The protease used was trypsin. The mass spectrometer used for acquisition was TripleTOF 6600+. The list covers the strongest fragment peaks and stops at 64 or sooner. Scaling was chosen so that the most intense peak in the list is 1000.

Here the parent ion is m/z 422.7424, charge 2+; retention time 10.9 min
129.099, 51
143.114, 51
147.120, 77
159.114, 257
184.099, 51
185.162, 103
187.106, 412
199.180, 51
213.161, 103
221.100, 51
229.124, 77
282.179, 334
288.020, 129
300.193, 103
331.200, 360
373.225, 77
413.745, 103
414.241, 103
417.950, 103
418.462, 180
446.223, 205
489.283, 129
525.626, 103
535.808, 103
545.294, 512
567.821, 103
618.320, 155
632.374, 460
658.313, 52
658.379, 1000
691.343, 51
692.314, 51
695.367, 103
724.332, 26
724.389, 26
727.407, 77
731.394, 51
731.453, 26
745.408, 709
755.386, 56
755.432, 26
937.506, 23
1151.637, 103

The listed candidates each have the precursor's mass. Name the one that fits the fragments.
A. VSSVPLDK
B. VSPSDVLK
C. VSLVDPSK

Answer: C
In terms of matched b and y ions, the counts are 3 for A, 3 for B and 7 for C.

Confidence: 99%
Assignments:
ion	m/z
y3	331.200
y4	446.223
y5	545.294
y6	658.379
y7	745.408
b2	187.106
b3	300.193
y7-H2O	727.407
b3-H2O	282.179
a2	159.114
precursor-H2O²⁺	413.745
int(LV)	213.161